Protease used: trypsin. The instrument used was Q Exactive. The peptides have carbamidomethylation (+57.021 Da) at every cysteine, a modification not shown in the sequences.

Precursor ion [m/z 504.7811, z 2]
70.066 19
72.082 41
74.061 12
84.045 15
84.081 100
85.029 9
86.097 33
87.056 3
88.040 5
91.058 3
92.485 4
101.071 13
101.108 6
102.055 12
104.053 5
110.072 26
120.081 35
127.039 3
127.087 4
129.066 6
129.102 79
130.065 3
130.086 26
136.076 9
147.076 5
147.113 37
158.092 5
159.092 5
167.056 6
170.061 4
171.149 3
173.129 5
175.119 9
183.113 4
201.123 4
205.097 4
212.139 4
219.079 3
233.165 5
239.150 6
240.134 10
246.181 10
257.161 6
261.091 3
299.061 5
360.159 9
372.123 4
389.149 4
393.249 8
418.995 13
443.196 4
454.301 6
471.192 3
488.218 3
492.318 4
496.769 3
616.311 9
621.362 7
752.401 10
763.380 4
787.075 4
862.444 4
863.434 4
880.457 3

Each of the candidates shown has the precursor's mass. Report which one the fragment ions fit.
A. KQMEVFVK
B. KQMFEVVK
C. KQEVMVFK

Candidate A, KQMEVFVK. Matches (b and y ions) = 11 for A, 8 for B and 7 for C.

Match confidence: 99%
Ion assignments:
- imm. K-17, 84.081
- y1-18, 129.102
- imm. V, 72.082
- y1, 147.113
- imm. F, 120.081
- y1-17, 130.086
- imm. E-18, 84.045
- imm. Q, 101.071
- imm. E, 102.055
- y2, 246.181
- b2-17, 240.134
- y6, 752.401
- internal-MEV, 360.159
- b5, 616.311
- y3, 393.249
- y5, 621.362
- b2, 257.161
- b2-18, 239.150
- a1, 101.108
- imm. M, 104.053
- b6, 763.380
- y4, 492.318
- internal-QME, 389.149
- b7, 862.444
- y7-17, 863.434
- internal-QMEV, 488.218
- y7, 880.457